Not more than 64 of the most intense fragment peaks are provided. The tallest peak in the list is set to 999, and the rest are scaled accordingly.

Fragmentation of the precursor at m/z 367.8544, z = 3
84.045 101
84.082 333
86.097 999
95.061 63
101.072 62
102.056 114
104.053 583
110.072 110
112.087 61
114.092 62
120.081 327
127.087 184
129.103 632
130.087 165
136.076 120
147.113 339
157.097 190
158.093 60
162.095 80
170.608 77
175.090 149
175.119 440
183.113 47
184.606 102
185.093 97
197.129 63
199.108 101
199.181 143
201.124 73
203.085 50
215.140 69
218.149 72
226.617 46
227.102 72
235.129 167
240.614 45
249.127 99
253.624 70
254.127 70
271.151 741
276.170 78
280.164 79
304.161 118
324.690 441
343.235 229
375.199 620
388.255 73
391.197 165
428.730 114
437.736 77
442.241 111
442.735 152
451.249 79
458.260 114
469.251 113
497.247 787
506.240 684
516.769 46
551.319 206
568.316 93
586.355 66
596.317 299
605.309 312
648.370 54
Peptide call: RNPEVMAER
P(correct): 0.99
Mods: none | Molecular formula: C44H76N16O15S | Calculated mass: 1100.5397 Da | Bond coverage: 7 of 8 | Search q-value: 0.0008 | Taxon: Pristionchus pacificus | Measured neutral mass: 1100.541 Da
Fragment assignments: b4 (497.247) | b2 (271.151) | y4 (506.240) | y3 (375.199) | Imm-M (104.053) | y1 (175.119) | y5 (605.309) | b5 (596.317) | MA-CO internal (175.090) | y2 (304.161) | Imm-E (102.056) | a4 (469.251) | b3++ (184.606) | Imm-E-H2O (84.045) | PE-CO internal (199.108) | b4++ (249.127) | PE internal (227.102) | b2-NH3 (254.127) | y4++ (253.624) | Imm-R-NH3 (112.087) | y1-NH3 (158.093) | MA internal (203.085) | b4-NH3++ (240.614)

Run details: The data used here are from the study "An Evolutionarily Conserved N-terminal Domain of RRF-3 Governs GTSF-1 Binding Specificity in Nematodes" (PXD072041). Organisms in this study: Caenorhabditis briggsae and Pristionchus pacificus. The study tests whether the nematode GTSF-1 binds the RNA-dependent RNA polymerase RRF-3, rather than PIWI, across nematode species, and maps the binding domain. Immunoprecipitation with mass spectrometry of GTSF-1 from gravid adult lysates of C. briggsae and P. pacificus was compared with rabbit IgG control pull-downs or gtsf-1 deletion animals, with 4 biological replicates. Experimental condition: material: whole animals (gravid adults); genotype: wild type; treatment: IgG control (rabbit IgG); time: adult; extract: immunoprecipitation. Protein cleavage by trypsin. Peptides were fragmented with HCD and the spectra were recorded on Q Exactive Plus.